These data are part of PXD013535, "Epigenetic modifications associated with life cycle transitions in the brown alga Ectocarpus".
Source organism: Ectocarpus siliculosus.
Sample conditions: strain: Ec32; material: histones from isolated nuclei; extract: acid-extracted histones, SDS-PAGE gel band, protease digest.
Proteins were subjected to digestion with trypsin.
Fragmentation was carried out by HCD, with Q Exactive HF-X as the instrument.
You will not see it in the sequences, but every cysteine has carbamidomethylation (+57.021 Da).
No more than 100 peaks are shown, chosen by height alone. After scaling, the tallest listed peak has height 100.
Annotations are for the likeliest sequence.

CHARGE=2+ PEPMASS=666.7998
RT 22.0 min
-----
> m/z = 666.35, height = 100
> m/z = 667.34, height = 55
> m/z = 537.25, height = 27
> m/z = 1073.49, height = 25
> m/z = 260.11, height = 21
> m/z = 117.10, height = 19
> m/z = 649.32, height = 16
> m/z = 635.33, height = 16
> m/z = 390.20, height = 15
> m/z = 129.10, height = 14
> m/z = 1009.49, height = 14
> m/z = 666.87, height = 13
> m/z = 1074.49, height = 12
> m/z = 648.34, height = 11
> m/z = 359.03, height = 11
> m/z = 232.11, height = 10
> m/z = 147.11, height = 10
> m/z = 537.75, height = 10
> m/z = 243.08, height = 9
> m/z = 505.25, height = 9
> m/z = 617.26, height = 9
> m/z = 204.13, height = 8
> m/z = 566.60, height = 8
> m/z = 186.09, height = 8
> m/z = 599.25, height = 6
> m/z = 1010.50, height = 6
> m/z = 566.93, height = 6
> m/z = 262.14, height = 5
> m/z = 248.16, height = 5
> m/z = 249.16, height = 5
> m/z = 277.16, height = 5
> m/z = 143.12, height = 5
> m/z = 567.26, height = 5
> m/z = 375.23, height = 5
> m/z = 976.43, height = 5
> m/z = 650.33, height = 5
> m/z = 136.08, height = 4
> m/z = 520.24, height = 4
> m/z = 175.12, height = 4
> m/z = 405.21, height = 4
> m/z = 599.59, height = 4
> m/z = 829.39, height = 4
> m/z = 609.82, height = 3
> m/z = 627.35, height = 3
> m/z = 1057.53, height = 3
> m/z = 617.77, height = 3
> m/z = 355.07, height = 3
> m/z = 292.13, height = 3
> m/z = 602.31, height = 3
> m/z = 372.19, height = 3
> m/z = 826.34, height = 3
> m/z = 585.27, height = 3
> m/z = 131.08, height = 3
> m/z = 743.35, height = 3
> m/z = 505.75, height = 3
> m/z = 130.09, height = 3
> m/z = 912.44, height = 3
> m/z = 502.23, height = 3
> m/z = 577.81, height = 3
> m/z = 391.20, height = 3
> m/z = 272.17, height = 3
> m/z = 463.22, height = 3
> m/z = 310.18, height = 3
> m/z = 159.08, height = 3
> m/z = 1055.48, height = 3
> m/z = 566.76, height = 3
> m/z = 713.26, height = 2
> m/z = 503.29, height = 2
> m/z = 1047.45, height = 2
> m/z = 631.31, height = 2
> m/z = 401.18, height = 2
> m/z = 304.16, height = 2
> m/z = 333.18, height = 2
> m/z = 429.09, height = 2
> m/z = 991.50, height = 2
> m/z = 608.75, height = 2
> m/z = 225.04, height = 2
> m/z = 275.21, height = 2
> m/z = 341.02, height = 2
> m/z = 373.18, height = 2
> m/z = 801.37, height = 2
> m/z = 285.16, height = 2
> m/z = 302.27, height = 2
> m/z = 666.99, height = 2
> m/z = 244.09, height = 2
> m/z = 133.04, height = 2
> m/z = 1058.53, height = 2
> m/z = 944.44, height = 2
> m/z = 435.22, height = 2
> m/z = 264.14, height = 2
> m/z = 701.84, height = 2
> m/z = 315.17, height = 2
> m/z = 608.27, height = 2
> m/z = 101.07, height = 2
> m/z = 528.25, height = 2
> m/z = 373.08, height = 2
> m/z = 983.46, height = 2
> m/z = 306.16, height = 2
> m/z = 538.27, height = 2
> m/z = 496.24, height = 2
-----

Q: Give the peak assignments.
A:
y1 147.11
y2 248.16
y5 627.35
y8 976.43
y9 1073.49
y9^2 537.25
y10^2 617.26
b2 260.11
y1-18 129.10
y1-17 130.09
y9-64 1009.49
y9-18 1055.48
y9-64^2 505.25
y9-18^2 528.25
y10-64^2 585.27
y10-18^2 608.27
y10-17^2 608.75
a2 232.11
internal-PSM(+15.99)DHE 713.26
imm. C(cam) 133.04
y9-64^2+i 505.75
y9^2+i 537.75
y10^2+i 617.77
y9-64+i 1010.50
y9+i 1074.49

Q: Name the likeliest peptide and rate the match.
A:
#1 VCPSM(+15.99)DHEITK - 99%

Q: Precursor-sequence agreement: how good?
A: Compared with the calculated m/z (666.7998), the error amounts to +0.1 ppm.

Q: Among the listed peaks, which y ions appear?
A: y1, y2, y5, y8, y9 and y10.

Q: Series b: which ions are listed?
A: b2.

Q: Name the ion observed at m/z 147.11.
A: m/z: 147.11 | Ion: y1 | Description: the last residue (K), charge 1+